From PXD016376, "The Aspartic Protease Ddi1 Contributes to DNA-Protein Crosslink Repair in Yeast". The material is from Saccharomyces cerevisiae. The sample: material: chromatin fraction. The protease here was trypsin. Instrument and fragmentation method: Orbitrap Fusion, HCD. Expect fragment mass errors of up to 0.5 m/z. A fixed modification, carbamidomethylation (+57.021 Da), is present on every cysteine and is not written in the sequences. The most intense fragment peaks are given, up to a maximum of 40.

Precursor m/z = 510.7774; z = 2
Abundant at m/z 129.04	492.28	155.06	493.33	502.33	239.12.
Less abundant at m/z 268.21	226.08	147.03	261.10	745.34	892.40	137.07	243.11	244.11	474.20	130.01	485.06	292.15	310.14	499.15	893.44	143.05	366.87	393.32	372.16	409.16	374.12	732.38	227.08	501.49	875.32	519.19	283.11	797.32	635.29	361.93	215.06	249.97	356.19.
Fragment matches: 147.03 y1+, 261.10 y2+, 374.12 y3+, 745.34 y6+, 892.40 y7+, 519.19 b4+, 129.04 y1-H2O+, 243.11 y2-H2O+, 356.19 y3-H2O+, 372.16 b3-H2O+, 732.38 a6+, 893.44 y7+ M+1
Proposed peptide: KFNEQINK (prob. 0.99)
Mods: none
Elemental formula: C45H73N13O14
Calculated monoisotopic mass: 1019.5400 Da
Mass error: +0.2 ppm
Explained intensity: 34%
Cleavages seen: 6 of 7
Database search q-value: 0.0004
Protein match: Myosin-1 (MYO1, P08964)
Location: 865-872
Organism: Saccharomyces cerevisiae
Measured neutral mass: 1019.540 Da